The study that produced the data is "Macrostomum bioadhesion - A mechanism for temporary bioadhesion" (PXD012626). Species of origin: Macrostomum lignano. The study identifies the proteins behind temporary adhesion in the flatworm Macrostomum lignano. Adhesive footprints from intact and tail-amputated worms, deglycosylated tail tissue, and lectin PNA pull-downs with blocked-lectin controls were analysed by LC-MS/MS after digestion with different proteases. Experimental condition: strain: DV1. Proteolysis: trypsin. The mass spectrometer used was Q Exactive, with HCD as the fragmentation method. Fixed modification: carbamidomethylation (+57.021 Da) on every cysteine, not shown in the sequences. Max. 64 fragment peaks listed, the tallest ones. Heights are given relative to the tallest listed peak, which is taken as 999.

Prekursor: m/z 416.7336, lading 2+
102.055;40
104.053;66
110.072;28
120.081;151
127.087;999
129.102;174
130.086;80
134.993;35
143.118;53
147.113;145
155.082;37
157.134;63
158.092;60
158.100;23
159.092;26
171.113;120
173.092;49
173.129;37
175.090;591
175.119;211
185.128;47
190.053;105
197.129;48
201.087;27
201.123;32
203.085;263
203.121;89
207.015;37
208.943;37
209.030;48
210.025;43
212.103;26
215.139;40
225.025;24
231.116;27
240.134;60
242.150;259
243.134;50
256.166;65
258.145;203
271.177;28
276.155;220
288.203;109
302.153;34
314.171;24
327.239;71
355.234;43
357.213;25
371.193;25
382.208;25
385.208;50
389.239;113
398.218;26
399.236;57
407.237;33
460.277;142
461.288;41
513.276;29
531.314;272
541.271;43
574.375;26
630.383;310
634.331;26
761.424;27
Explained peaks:
y1 +K	147.11
y2 +E	276.16
y3 +I	389.24
y4 +A	460.28
y5 +A	531.31
y6 +V	630.38
y7 +M	761.42
b2 +AM	203.09
b3 +V	302.15
y1-H2O	129.10
y1-NH3	130.09
y2-H2O	258.15
a2	175.09
VAA internal	242.15
AAI internal	256.17
AIE internal	314.17
VAAI internal	355.23
AAIE internal	385.21
Imm-E	102.06
Imm-M	104.05
Ranking:
  AMVAAIEK, 99%
Modified residues: none | Chemical formula: C36H65N9O11S | Error: +0.3 ppm | Bonds covered: 7 of 7 | Precursor neutral mass: 831.453 Da | Residues the ladder does not order: none